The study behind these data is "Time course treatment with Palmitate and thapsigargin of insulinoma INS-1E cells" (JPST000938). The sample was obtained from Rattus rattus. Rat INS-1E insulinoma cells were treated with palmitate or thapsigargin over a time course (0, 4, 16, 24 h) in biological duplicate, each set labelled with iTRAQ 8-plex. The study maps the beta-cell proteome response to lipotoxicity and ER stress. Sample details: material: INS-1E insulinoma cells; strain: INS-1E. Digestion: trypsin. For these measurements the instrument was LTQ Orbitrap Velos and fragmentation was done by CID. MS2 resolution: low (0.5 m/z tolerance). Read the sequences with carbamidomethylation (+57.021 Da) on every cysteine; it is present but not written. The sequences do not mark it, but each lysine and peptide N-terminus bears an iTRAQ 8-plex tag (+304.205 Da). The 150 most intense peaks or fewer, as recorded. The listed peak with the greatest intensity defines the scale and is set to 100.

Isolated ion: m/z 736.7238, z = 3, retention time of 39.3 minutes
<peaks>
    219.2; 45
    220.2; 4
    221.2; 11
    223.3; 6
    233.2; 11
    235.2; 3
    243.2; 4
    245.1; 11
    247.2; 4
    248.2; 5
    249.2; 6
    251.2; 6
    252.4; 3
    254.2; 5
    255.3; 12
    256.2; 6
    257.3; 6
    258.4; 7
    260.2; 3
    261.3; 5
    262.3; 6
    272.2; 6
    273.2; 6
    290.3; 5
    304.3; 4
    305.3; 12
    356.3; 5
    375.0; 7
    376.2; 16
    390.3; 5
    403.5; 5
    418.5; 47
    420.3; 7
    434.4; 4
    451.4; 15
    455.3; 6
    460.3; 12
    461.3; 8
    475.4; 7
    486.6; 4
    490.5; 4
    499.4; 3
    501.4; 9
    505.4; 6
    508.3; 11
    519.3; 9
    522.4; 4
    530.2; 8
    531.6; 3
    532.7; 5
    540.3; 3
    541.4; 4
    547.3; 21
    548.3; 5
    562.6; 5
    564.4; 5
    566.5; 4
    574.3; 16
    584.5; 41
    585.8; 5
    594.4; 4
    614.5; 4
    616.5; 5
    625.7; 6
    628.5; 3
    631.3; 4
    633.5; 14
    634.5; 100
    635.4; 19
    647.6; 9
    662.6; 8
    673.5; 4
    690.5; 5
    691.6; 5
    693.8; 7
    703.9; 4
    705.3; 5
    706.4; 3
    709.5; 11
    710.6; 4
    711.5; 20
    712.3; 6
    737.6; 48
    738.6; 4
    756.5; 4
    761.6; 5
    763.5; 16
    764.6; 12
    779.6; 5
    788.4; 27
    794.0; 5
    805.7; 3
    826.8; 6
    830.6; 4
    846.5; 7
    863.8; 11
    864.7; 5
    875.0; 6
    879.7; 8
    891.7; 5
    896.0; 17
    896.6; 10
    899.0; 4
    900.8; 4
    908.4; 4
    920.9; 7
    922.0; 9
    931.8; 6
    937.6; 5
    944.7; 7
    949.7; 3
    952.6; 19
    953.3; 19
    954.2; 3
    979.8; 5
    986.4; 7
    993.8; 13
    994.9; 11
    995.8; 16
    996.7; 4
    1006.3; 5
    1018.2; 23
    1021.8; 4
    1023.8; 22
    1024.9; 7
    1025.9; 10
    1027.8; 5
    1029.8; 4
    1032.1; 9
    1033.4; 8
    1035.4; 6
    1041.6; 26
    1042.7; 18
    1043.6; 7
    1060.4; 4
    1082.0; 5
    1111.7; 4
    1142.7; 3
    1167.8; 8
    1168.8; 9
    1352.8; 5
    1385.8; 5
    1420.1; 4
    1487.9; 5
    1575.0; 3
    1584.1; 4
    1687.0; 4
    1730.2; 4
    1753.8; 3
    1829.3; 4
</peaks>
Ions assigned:
290.3,y2 +DR
460.3,y4 +GL
547.3,y5 +S
979.8,y6 +K
1167.8,y8 +ST
584.5,y8(2+)
1575.0,y11 +EYD
788.4,y11(2+)
896.0,y13(2+) +TD
418.5,b1 +L
519.3,b2 +T
634.5,b3 +D
763.5,b4 +E
1041.6,b6 +YD
272.2,y2-H2O
273.2,y2-NH3
501.4,b2-H2O
390.3,a1
548.3,y5 13C
635.4,b3 13C
1042.7,b6 13C
Proposed sequence: LTDEYDSTKSGLDR
Confidence: 0.99
Modifications: only the fixed ones
Monoisotopic mass: 2207.1531 Da
Mass error: -1.6 ppm
Intensity explained: 30%